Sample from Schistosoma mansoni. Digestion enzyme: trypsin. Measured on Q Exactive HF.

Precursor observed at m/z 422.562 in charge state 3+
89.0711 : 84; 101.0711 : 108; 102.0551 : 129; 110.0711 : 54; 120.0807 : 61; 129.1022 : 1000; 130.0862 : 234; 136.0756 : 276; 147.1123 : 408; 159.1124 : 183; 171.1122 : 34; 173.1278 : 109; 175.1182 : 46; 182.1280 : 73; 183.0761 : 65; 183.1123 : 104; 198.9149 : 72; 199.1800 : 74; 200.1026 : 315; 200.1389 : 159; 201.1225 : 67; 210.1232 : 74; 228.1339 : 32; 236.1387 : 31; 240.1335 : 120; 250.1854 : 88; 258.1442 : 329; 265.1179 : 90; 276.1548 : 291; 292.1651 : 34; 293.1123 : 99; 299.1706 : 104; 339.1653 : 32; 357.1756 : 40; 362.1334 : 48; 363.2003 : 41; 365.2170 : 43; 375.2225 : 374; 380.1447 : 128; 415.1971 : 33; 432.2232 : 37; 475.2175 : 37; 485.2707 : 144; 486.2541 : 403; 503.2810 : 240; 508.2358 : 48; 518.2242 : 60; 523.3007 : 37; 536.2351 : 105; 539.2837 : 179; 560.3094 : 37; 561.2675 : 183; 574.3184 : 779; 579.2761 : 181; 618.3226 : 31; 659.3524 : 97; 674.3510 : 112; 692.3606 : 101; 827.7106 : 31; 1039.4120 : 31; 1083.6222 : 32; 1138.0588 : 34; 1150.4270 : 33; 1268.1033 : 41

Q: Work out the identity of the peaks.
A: 101.0711 Imm-Q | 102.0551 Imm-E | 129.1022 y1-H2O | 130.0862 y1-NH3 | 136.0756 Imm-Y | 147.1123 y1 | 173.1278 SL-CO internal | 182.1280 b2-H2O | 183.1123 b2-NH3 | 200.1026 AQ internal | 200.1389 b2 | 201.1225 SL internal | 228.1339 QV internal | 258.1442 y2-H2O | 265.1179 YE-CO internal | 276.1548 y2 | 292.1651 KY internal | 293.1123 YE internal | 299.1706 AQV internal | 339.1653 QVE-H2O internal | 357.1756 QVE internal | 362.1334 YES-H2O internal | 363.2003 b3 | 375.2225 y3 | 380.1447 YES internal | 475.2175 b4-NH3 | 485.2707 y4-H2O | 486.2541 y4-NH3 | 503.2810 y4 | 508.2358 KYES internal | 561.2675 b5-H2O | 574.3184 y5 | 579.2761 b5 | 674.3510 b6-H2O | 692.3606 b6

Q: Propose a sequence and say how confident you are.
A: AKYESLAQVEK [99%]

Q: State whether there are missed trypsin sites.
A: Yes, 1: after K2.

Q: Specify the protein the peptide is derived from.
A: High mobility group B1 (HMGB1, Q6RYS1), residues 141 to 151.

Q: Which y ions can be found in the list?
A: y1, y2, y3, y4 and y5.